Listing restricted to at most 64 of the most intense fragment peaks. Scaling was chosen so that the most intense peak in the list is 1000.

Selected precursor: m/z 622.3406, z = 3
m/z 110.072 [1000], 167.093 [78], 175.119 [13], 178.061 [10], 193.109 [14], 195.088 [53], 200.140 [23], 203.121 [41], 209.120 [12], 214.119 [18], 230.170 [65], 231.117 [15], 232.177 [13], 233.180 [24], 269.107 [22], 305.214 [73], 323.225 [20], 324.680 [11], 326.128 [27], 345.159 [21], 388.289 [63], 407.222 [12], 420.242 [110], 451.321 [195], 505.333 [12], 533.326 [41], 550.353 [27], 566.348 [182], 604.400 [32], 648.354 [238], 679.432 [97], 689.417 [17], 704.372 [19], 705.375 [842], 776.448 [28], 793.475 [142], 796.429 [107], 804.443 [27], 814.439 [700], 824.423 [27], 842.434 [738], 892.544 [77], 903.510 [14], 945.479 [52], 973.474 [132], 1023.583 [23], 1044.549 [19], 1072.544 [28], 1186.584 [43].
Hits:
1. (tmtpro)-DIDGHMVNLDK(tmtpro) [high, 99%]
Mods: a TMTpro tag on the N-terminus and a TMTpro tag on K11 | Calculated monoisotopic mass: 1864.0010 Da | Explained intensity: 91% | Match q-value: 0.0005 | Source protein: Phospholipid hydroperoxide glutathione peroxidase GPX4 (GPX4, P36969) | Position in protein: 48-58 | Species: Homo sapiens | Measured neutral mass: 1864.000 Da
Labelled peaks:
y1	451.321
y2	566.348
y3	679.432
y4	793.475
y5	892.544
y6	1023.583
b1	420.242
b2	533.326
b3	648.354
b4	705.375
b5	842.434
b6	973.474
b7	1072.544
b8	1186.584
y4-NH3	776.448
b5-H2O	824.423
a2	505.333
a5	814.439
a6	945.479
a7	1044.549
int. GH-CO	167.093
int. GH	195.088
int. MV-CO	203.121
int. VN	214.119
int. MV	231.117
int. HM	269.107
int. GHM	326.128
int. MVN	345.159
imm. H	110.072
whole tag	305.214

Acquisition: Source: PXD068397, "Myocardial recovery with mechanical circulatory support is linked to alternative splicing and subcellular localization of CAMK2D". The sample was sourced from Homo sapiens. Cleaved with trypsin. Acquired on Q Exactive HF-X. Processing: isotope clusters collapsed and converted to charge 1; other peaks left as measured.